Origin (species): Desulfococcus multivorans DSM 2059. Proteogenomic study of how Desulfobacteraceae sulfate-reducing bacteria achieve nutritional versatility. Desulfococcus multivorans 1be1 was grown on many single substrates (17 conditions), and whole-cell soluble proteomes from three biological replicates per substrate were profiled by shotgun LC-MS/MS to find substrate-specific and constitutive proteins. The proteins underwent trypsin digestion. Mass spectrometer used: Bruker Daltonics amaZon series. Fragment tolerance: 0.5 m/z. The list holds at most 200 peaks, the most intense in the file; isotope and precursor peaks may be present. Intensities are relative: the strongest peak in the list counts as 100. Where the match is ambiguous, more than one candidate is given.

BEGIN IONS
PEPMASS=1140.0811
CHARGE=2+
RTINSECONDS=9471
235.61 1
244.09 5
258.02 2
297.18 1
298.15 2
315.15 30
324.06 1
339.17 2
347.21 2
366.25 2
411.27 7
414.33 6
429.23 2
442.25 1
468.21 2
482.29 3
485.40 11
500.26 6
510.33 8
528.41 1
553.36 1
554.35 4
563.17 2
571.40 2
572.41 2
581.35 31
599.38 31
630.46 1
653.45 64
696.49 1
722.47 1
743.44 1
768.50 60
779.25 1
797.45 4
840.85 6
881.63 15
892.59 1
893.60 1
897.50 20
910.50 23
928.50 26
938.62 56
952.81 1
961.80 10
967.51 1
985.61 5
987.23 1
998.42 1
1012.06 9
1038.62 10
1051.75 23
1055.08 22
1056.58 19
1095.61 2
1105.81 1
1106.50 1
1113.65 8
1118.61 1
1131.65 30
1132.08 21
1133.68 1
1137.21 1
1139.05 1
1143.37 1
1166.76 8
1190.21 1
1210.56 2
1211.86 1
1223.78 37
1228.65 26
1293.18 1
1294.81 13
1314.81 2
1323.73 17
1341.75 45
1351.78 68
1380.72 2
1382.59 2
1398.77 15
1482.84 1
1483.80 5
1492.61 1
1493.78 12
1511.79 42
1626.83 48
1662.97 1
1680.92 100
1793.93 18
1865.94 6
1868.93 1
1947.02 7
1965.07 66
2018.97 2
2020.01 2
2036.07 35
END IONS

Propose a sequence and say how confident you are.
VASVEIPTMGAGDLGLDPAAVAPK [0.99]

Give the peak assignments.
  1680.92 y18
  1351.78 y15
  1965.07 b21
  653.45 y7
  768.50 y8
  938.62 y10
  1626.83 b17
  1341.75 b14
  1511.79 b16
  1223.78 y13
  2036.07 b22
  599.38 b6
  581.35 b6-18
  315.15 y3
  1228.65 b13
  928.50 b9
  1051.75 y11
  910.50 b9-18
  1055.08 y22^2
  1132.08 prec-17^2
  897.50 y19^2
  1056.58 b11
  1793.93 y19
  1323.73 b14-18
  881.63 y9
  1398.77 b15
  1294.81 y14
  1493.78 b16-18
  485.40 y5
  1038.62 b11-18
  1166.76 y12
  1113.65 b12
  1947.02 b21-18
  840.85 y18^2
  1865.94 b20
  414.33 y4
  244.09 y2
  985.61 b10
  1483.80 a16
  797.45 b8
  339.17 b4-18

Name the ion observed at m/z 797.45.
What appears at m/z 797.45 is b8, namely the first 8 residues (VASVEIPT), charge 1+.